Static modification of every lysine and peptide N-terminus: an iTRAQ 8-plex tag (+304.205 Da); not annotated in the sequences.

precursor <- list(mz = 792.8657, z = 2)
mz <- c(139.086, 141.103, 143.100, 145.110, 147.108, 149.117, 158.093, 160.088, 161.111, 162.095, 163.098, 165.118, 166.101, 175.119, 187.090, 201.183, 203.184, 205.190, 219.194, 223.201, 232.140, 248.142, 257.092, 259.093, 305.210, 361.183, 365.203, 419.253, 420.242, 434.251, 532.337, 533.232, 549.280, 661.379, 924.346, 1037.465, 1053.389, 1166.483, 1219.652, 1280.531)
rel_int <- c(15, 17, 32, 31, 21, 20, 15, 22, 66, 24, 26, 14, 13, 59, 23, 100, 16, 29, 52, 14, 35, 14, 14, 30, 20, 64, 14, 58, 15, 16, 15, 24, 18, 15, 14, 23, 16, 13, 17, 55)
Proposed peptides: {"NIEMMEGDEGR": "99%"}
PTMs: only the fixed ones; Chemical formula: C56[13C]7H105N18[15N]O24S2; Calculated monoisotopic mass: 1583.7226 Da; Backbone bonds with an ion: 7 of 10; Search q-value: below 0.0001; From protein: hexokinase (A0A3Q1FSM1); Species: Acanthochromis polyacanthus; Order not shown by the fragments: M4-E6, G7-D8
Ions assigned:
158.093: y(1)-NH3+
175.119: y(1)+
232.140: y(2)+
305.210: cleaved tag
361.183: y(3)+
419.253: b(1)+
532.337: b(2)+
533.232: y(5)+
661.379: b(3)+
924.346: y(8)+
1053.389: y(9)+
1166.483: y(10)+

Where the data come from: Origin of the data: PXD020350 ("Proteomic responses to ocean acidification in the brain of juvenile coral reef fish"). The sample was sourced from Acanthochromis polyacanthus. The proteins underwent trypsin digestion. The measurements were made on Q Exactive HF.